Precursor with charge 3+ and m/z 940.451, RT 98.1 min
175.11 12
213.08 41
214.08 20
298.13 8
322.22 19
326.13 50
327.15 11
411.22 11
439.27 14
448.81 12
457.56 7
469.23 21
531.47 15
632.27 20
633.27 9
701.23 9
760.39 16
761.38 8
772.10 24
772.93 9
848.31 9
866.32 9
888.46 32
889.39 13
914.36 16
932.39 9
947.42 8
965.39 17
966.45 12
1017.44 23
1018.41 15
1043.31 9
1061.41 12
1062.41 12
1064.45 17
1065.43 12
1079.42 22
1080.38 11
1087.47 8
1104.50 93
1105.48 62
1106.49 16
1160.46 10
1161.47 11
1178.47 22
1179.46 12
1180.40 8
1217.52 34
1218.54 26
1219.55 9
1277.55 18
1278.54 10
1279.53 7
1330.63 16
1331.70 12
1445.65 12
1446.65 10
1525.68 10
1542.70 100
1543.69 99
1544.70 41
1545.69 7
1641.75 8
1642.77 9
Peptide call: VNPDC[Carbamidomethyl]GSTTFVVPDLLSEQQYFFR [almost certain]
Mods: carbamidomethylation on C5
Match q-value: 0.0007
Source protein: Titin (TTN, Q8WZ42)
Protein positions: 16888-16911
Identified fragments:
| m/z | ion |
|---|---|
| 175.11 | y1 |
| 322.22 | y2 |
| 469.23 | y3 |
| 632.27 | y4 |
| 633.27 | y4 13C |
| 760.39 | y5 |
| 761.38 | y5 13C |
| 772.10 | y12²⁺ |
| 888.46 | y6 |
| 889.39 | y6 13C |
| 914.36 | b9-H2O |
| 932.39 | b9 |
| 1017.44 | y7 |
| 1018.41 | y7 13C |
| 1061.41 | b10-H2O |
| 1062.41 | b10-NH3 |
| 1079.42 | b10 |
| 1080.38 | b10 13C |
| 1087.47 | y8-NH3 |
| 1104.50 | y8 |
| 1105.48 | y8 13C |
| 1160.46 | b11-H2O |
| 1161.47 | b11-NH3 |
| 1178.47 | b11 |
| 1179.46 | b11 13C |
| 1217.52 | y9 |
| 1218.54 | y9 13C |
| 1277.55 | b12 |
| 1278.54 | b12 13C |
| 1330.63 | y10 |
| 1331.70 | y10 13C |
| 1445.65 | y11 |
| 1446.65 | y11 13C |
| 1525.68 | y12-NH3 |
| 1542.70 | y12 |
| 1543.69 | y12 13C |
| 1641.75 | y13 |
| 1642.77 | y13 13C |

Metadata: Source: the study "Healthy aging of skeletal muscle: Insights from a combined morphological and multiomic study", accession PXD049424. The analysed material came from Homo sapiens. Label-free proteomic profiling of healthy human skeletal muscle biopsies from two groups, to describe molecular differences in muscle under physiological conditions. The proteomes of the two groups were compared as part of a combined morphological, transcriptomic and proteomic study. Sample details: material: skeletal muscle biopsy; clinical group: healthy (no neuromuscular disorder); extract: whole tissue protein lysate, tryptic digest. The proteins were cleaved with trypsin. Run on Orbitrap Fusion Lumos, fragmented with HCD. Fragment m/z values are accurate only to about 0.5.